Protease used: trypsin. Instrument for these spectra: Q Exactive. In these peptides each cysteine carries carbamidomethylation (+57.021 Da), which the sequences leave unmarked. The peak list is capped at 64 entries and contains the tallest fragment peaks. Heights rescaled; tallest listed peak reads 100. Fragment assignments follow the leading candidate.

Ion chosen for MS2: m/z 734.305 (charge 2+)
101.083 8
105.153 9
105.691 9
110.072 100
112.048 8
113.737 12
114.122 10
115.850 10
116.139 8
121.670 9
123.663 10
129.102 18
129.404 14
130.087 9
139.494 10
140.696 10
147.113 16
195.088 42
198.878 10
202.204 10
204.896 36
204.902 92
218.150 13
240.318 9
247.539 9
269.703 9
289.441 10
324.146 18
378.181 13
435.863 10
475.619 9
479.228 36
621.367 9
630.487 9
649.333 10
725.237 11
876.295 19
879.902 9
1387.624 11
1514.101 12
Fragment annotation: y1 +K at 147.11; y2 +A at 218.15; y3 +C at 378.18; y4 +T at 479.23; y6 +GI at 649.33; b2 +HG at 195.09; b8 at 876.30; y1-H2O at 129.10; y1-NH3 at 130.09; b3-H2O at 324.15; Imm-H at 110.07
Best hit: HGFCDSDGITCAK (confident, 99%)
Modified residues: only the fixed ones
Calculated monoisotopic mass: 1466.5918 Da
Matched intensity: 43%
Bonds covered: 7 of 12
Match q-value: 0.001
Precursor neutral mass: 1466.595 Da
Stretches of unproven order: H1-G2, F3-D7